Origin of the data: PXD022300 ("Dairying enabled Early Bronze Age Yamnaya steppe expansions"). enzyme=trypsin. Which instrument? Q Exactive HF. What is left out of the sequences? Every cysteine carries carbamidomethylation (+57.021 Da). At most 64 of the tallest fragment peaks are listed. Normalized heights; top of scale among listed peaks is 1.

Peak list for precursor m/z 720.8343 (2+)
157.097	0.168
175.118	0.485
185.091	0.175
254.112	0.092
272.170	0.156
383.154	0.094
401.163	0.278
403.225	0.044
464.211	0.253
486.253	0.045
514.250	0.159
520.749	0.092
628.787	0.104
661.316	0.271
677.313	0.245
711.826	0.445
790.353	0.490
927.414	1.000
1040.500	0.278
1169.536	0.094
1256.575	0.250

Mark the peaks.
ion	m/z
a2	157.097
y1	175.118
b2	185.091
b3-18	254.112
b4-18	383.154
b4	401.163
y3	403.225
y7^2	464.211
a5	486.253
b5	514.250
y8^2	520.749
y10^2	628.787
y5	661.316
y11^2	677.313
precursor-18^2	711.826
y6	790.353
y7	927.414
y8	1040.500
y9	1169.536
y10	1256.575

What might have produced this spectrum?
SPSQ[+0.9840]LHEEQ[+0.9840]VER
Confidence: firm, 99%

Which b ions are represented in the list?
b2, b4 and b5.